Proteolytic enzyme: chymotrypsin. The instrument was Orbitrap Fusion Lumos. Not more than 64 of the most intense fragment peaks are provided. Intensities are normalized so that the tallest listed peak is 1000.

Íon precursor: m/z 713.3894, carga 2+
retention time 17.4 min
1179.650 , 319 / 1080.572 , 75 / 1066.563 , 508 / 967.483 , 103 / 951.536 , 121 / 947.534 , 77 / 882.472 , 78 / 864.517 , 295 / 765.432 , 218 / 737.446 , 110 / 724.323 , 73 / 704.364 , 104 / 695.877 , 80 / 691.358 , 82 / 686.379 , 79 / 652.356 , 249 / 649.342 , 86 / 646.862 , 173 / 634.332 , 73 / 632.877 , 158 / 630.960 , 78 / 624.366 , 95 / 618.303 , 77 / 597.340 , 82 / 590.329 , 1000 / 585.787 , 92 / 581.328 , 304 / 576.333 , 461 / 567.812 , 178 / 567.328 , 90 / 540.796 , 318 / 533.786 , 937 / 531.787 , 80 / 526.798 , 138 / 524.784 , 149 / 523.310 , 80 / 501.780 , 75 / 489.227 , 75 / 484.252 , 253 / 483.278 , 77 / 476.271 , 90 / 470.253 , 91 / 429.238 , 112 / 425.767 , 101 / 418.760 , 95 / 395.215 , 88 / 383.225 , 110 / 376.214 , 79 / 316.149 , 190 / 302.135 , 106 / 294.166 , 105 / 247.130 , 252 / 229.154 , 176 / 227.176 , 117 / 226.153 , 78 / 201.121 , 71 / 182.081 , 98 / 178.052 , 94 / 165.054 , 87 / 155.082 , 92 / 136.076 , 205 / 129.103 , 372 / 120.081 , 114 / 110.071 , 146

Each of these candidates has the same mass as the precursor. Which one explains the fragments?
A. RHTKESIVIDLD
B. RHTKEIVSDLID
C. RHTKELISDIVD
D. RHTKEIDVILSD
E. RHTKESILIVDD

RHTKEIVSDLID (B).

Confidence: 0.99
Explained peaks:
247.130: y2
294.166: b2
395.215: b3
523.310: b4
652.356: b5
765.432: b6
383.225: b6²⁺
864.517: b7
951.536: b8
476.271: b8²⁺
1066.563: b9
533.786: b9²⁺
1179.650: b10
590.329: b10²⁺
646.862: b11²⁺
634.332: b5-H2O
524.784: b9-H2O²⁺
581.328: b10-H2O²⁺
737.446: a6
227.176: int. LI
302.135: int. VSD
316.149: int. SDL
429.238: int. EIVS
110.071: H immonium